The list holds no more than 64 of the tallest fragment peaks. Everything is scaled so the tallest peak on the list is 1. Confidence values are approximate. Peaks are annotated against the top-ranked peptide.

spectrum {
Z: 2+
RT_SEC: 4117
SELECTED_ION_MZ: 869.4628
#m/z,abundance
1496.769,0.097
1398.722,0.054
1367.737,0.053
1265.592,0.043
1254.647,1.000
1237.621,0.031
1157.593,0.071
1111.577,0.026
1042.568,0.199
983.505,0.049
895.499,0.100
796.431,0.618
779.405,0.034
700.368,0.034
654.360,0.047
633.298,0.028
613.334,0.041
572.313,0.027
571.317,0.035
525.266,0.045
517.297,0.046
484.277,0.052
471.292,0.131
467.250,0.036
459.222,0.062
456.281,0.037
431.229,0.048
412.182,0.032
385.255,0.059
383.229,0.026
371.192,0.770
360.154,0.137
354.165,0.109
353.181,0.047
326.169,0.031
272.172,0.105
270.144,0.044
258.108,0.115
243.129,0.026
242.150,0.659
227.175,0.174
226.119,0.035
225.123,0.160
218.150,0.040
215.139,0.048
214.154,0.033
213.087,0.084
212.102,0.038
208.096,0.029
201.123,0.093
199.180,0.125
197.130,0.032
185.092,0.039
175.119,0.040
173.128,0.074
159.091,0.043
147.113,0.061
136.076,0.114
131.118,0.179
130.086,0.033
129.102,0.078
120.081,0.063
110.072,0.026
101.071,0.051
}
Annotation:
y1	175.119
y2	272.172
y3	385.255
y5	571.317
y7	796.431
y8	895.499
y9	1042.568
y10	1157.593
y11	1254.647
y12	1367.737
y13	1496.769
b2	242.150
b3	371.192
b4	484.277
y7-NH3	779.405
y11-NH3	1237.621
b2-NH3	225.123
b3-H2O	353.181
b3-NH3	354.165
b4-NH3	467.250
a2	214.154
a4	456.281
int(PD-CO)	185.092
int(VP)	197.130
int(PD)	213.087
int(PQ)	226.119
int(QE)	258.108
int(LPD)	326.169
int(PDF)	360.154
int(PQGE)	412.182
int(PDFV)	459.222
int(PQGEI)	525.266
imm(Q)	101.071
imm(F)	120.081
Top candidate: LQELPDFVPQGEIPR
Confidence in the match: confident, 99%
Mods: none
Monoisotopic mass: 1736.9097 Da
Mass error: +0.8 ppm
Share of listed intensity explained: 73%
Protein match: DNA replication licensing factor Mcm5 (Mcm5, Q9VGW6)
Measured neutral mass: 1736.911 Da
Order not shown by the fragments: L1-Q2, P9-Q10, G11-E12

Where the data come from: The specimen is from Drosophila melanogaster. Proteins were cut into peptides with trypsin. These are HCD spectra acquired on Q Exactive.